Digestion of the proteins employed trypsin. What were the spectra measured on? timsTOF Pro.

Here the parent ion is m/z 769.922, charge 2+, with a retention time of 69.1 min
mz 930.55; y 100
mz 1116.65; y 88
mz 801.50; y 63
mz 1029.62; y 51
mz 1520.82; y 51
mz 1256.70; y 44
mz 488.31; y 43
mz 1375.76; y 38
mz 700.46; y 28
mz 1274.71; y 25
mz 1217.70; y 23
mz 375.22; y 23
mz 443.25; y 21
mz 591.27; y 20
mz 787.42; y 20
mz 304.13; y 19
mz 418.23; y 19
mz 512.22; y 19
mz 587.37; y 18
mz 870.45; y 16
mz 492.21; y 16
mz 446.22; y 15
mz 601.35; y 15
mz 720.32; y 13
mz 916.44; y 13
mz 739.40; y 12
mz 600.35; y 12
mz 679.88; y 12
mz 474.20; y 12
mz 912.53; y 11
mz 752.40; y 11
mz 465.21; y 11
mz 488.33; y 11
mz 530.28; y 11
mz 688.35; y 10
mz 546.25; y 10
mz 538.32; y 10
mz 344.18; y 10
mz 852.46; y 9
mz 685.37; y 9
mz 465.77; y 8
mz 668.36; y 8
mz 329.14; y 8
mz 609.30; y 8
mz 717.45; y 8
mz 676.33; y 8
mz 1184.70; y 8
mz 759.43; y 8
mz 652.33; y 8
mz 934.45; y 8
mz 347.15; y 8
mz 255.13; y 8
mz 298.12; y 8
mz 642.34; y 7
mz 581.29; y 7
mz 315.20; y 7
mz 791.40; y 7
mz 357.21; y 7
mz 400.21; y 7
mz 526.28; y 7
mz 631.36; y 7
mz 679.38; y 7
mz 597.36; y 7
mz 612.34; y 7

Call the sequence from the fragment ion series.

Precursor (2+) at m/z 769.922: neutral mass 1537.829 Da.

The y series is read from the C-terminus and starts from water plus a proton (19.018):
y? 375.22: +356.20 = an unassigned stretch
y? 488.31: +113.09 = L/I
y? 587.37: +99.06 = V
y? 700.46: +113.09 = L/I
y? 801.50: +101.04 = T
y? 930.55: +129.05 = E
y? 1029.62: +99.07 = V
y? 1116.65: +87.03 = S
y? 1217.70: +101.05 = T
y? 1274.71: +57.01 = G
y? 1375.76: +101.05 = T
Subtracting the last y ion from MH+: 163.08 = Y

Partial sequence: YTGTSVETLVL[gap 356.20]. L = Leu or Ile.

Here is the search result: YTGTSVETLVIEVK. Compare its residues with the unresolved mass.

EVK weighs 356.206, for the gap of 356.20.
Peptide mass: 1537.824 Da (calculated).

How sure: high, 99%
Fragment ions: {"b3-H2O": 304.13, "y3-H2O": 357.21, "y3": 375.22, "internal-VETL": 443.25, "y8(2+)": 465.77, "y4": 488.31, "b5-H2O": 492.21, "a6": 581.29, "y5": 587.37, "b6-H2O": 591.27, "y11-H2O(2+)": 600.35, "b6": 609.30, "y13-H2O(2+)": 679.38, "y13-NH3(2+)": 679.88, "y6": 700.46, "b7-H2O": 720.32, "y7": 801.50, "y8-H2O": 912.53, "y8": 930.55, "b9-H2O": 934.45, "y9": 1029.62, "y10": 1116.65, "y11": 1217.70, "y12-H2O": 1256.70, "y12": 1274.71, "y13": 1375.76}